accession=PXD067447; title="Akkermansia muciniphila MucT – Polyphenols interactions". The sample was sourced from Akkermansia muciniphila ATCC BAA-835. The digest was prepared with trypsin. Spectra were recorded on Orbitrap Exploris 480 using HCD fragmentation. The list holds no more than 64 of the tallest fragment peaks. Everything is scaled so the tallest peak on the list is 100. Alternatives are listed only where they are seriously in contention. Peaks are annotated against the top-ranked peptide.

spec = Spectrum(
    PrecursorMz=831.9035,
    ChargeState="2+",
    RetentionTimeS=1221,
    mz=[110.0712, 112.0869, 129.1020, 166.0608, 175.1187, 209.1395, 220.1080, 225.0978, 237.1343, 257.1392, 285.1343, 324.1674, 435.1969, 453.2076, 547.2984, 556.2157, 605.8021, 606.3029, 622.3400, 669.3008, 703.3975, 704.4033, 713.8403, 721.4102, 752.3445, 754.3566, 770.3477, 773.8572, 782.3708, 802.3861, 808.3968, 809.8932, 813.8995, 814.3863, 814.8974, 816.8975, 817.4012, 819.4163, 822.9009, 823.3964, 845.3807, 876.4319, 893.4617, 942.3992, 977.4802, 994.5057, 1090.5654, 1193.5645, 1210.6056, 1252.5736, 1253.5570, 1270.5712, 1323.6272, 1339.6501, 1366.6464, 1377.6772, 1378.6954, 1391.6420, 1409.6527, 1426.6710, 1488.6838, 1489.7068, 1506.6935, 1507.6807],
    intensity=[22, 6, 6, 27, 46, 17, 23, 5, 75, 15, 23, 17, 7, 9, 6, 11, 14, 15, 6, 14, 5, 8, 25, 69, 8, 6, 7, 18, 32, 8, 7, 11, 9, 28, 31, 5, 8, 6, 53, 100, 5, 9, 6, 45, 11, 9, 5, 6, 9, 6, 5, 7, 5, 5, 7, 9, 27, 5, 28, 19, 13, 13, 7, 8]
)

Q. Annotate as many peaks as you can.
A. y1 +R at 175.1187, y5 at 622.3400, y6 +V at 721.4102, y8 +GD at 893.4617, y9 +T at 994.5057, y11 +CL at 1210.6056, y11++ at 605.8021, y12 +E at 1339.6501, y13 +S at 1426.6710, y13++ at 713.8403, y14++ +H at 782.3708, b2 +VH at 237.1343, b3 +S at 324.1674, b4 +E at 453.2076, b5 +C at 556.2157, b6 +L at 669.3008, b7 +T at 770.3477, b9 +GD at 942.3992, b14 at 1488.6838, y6-H2O at 703.3975, y7-NH3 at 819.4163, y8-NH3 at 876.4319, y9-NH3 at 977.4802, y10-NH3 at 1090.5654, y11-NH3 at 1193.5645, y13-NH3 at 1409.6527, y14-NH3++ at 773.8572, b4-H2O at 435.1969, b7-H2O at 752.3445, a2 at 209.1395, p-H2O++ at 822.9009, p-NH3++ at 823.3964, int. HS at 225.0978, Imm-H at 110.0712, Imm-R-NH3 at 112.0869, y11++ M+1 at 606.3029

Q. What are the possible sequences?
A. VHSECLTGDVFGSRR
Assignment confidence: near certain

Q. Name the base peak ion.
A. The signal at m/z 823.3964 is annotated p-NH3++: the whole peptide after loss of ammonia.